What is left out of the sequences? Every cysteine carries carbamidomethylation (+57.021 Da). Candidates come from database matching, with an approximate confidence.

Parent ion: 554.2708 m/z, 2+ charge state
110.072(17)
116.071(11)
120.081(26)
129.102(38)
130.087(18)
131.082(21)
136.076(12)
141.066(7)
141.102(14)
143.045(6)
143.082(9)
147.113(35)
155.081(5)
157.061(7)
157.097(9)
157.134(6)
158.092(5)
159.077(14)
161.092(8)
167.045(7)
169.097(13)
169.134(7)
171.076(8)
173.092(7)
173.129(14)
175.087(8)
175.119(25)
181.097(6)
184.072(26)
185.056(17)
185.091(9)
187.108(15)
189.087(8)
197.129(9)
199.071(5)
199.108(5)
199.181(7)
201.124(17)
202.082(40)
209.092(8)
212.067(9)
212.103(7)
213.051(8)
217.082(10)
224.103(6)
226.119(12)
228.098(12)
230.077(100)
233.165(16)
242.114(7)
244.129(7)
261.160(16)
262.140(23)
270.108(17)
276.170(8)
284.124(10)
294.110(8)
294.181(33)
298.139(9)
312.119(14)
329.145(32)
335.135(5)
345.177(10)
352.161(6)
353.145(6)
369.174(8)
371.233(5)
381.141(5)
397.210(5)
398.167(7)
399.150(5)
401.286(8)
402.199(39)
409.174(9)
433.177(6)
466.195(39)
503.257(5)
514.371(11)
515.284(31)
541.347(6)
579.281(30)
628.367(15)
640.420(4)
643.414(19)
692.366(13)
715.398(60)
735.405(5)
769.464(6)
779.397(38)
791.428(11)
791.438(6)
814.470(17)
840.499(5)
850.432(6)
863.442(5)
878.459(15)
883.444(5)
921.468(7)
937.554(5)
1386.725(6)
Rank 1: NDVSLLGM[Oxidation]DK - 99%
Intensity explained: 47%
Cleavages seen: 8 of 9
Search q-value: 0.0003
Neutral mass: 1106.527 Da
Stretches of unproven order: N1-D2
Interpreted peaks:
* 230.077 = b2
* 715.398 = y7-CH4SO
* 202.082 = a2
* 402.199 = y4-CH4SO
* 466.195 = y4
* 779.397 = y7
* 129.102 = y1-H2O
* 147.113 = y1
* 329.145 = b3
* 515.284 = y5-CH4SO
* 579.281 = y5
* 262.140 = y2
* 130.087 = y1-NH3
* 814.470 = y8-CH4SO
* 878.459 = y8
* 628.367 = y6-CH4SO
* 312.119 = b3-NH3
* 692.366 = y6
* 345.177 = y3-CH4SO
* 409.174 = y3
* 212.067 = b2-H2O
* 213.051 = b2-NH3
* 398.167 = b4-H2O
* 244.129 = y2-H2O
* 433.177 = int(LGM[Oxidation]D)
* 399.150 = b4-NH3

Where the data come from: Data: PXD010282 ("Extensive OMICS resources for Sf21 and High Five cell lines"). Species in the dataset: Spodoptera frugiperda and Trichoplusia ni. Conditions of this sample: strain: Sf21; material: cells; extract: tryptic peptides, high pH reversed-phase prefractionated; method: MaxQuant Andromeda peak list, HCD FTMS. Proteins were proteolysed with trypsin. Where isotope peaks gave a fragment's charge, it was converted to its singly charged m/z.